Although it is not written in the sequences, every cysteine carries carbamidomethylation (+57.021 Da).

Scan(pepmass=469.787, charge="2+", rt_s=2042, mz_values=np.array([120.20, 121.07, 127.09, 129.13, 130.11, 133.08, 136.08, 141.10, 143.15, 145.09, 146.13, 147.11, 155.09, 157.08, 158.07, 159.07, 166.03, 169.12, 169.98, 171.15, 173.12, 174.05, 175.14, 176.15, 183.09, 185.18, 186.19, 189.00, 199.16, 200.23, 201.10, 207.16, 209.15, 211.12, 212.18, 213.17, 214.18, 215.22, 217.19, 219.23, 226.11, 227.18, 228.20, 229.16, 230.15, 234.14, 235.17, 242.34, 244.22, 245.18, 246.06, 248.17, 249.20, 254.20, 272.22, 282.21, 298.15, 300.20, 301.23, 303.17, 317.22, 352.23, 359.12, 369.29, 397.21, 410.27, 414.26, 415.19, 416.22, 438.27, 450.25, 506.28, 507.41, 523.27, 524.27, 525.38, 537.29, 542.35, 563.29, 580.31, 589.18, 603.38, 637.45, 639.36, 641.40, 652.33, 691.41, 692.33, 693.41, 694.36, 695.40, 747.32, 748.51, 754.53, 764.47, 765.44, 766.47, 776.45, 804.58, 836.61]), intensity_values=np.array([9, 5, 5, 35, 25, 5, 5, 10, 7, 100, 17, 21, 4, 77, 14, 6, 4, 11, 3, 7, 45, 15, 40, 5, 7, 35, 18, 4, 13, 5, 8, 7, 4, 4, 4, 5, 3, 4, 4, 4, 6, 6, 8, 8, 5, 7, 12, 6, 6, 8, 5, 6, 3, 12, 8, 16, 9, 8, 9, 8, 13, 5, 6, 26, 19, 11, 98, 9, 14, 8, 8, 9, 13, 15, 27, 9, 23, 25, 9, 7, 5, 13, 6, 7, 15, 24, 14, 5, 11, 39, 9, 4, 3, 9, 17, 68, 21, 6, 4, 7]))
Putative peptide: AILVKPPSN
How sure: strong
Runners-up: AILVKPSPN (very weak)
Two adjacent residues could be the other way round.
Modifications: none
Molecular formula: C43H75N11O12
Calculated monoisotopic mass: 937.5597 Da
Explained intensity: 24%
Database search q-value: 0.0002
Protein match: Acetyltransferase, GNAT family (MSMEI_0973, I7FF19)
Taxon: Mycolicibacterium smegmatis
Annotation, taking the likeliest candidate: 414.26: y4, 157.08: a2, 185.18: b2, 542.35: y5, 397.21: y4-NH3 or b4, 641.40: y6, 317.22: y3, 507.41: b5-H2O, 415.19: y4 iso1, 298.15: b3, 754.53: y7, 300.20: y3-NH3, 133.08: y1

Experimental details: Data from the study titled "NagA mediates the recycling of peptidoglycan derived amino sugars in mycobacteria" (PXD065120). Origin (species): Mycolicibacterium smegmatis. Sample details: material: whole cells; medium: Middlebrook 7H9; time: mid-exponential phase (OD600 0.8); genotype: wild type. Digestion enzyme: trypsin. Instrument: Orbitrap Fusion. Low-resolution MS/MS; allow 0.5 m/z on fragment masses.